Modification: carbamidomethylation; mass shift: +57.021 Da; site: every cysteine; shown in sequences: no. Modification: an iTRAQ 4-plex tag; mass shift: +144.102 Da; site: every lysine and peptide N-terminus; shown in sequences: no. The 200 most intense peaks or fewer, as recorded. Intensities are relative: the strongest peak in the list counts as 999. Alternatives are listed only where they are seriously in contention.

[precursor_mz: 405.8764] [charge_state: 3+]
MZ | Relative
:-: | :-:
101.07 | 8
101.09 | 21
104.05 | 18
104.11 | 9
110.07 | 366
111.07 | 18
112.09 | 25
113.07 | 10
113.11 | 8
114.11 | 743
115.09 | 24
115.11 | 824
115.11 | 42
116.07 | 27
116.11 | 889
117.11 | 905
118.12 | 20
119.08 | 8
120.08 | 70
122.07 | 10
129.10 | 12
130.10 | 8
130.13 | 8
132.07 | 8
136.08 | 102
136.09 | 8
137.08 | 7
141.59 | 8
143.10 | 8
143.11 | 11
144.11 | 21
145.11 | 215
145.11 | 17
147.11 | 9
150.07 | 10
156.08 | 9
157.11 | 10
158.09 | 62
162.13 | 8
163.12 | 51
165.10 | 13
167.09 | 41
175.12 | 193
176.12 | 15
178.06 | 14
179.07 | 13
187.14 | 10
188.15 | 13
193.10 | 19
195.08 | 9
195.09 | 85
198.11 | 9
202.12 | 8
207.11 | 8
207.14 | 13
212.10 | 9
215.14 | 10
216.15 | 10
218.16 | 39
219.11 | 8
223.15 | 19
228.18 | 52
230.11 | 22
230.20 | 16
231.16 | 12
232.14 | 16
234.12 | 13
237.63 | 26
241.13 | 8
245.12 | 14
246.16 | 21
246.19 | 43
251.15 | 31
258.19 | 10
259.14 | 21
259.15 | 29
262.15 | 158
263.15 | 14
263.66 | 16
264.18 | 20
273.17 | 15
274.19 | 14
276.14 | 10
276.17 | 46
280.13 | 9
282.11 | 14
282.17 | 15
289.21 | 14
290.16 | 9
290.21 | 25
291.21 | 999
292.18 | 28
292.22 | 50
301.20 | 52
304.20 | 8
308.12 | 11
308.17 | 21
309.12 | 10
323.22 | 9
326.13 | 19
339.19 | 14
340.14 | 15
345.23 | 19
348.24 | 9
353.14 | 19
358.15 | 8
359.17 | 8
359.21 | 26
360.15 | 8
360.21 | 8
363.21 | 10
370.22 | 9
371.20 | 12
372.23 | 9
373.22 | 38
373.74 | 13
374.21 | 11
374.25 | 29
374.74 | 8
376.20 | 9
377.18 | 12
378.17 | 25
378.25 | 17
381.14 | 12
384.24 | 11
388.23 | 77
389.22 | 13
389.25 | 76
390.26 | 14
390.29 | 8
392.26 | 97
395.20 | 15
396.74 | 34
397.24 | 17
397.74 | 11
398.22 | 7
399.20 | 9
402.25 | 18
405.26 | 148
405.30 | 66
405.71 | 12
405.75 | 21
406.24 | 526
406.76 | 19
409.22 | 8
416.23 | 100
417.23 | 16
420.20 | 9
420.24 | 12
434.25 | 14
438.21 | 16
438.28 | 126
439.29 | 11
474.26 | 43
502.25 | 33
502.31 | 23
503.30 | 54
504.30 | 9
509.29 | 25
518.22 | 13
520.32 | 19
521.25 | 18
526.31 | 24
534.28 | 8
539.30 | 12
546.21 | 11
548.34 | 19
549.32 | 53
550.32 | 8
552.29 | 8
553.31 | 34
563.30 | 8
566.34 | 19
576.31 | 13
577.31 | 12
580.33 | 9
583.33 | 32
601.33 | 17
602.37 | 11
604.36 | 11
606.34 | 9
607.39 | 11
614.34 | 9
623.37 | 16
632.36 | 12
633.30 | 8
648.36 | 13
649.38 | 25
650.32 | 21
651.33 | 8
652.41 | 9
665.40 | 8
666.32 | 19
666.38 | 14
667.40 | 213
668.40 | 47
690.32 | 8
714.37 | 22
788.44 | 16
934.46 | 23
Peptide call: HGYMGHLTR
Match confidence: 0.99
Elemental formula: C50[13C]3H82N17[15N]O13S; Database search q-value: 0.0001; Residues whose order the peaks leave open: none
Marked peaks: 175.12 [y1] | 276.17 [y2] | 389.25 [y3] | 526.31 [y4] | 263.66 [y4++] | 583.33 [y5] | 714.37 [y6] | 934.46 [y8] | 282.17 [b1] | 141.59 [b1++] | 339.19 [b2] | 502.25 [b3] | 690.32 [b5] | 157.11 [y1-H2O] | 158.09 [y1-NH3] | 259.14 [y2-NH3] | 372.23 [y3-NH3] | 509.29 [y4-NH3] | 474.26 [a3] | 308.17 [GHL internal] | 326.13 [MGH internal] | 409.22 [GHLT internal] | 104.05 [immonium M] | 110.07 [immonium H] | 112.09 [immonium R-NH3] | 136.08 [immonium Y] | 145.11 [whole tag] | 114.11 [tag reporter] | 115.11 [tag reporter] | 115.11 [tag reporter] | 116.11 [tag reporter] | 117.11 [tag reporter] | 111.07 [immonium H 13C] | 118.12 [tag reporter 13C] | 137.08 [immonium Y 13C] | 176.12 [y1 13C] | 390.26 [y3 13C]

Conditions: The sample was obtained from Mus musculus. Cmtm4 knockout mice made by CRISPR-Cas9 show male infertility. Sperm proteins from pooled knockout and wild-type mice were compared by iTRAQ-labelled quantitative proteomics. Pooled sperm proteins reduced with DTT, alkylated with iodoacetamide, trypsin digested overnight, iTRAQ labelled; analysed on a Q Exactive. The sample: material: sperm; itraq mix: Cmtm4 knockout and wild type. Protease for the digest: trypsin. Acquisition was done on Q Exactive.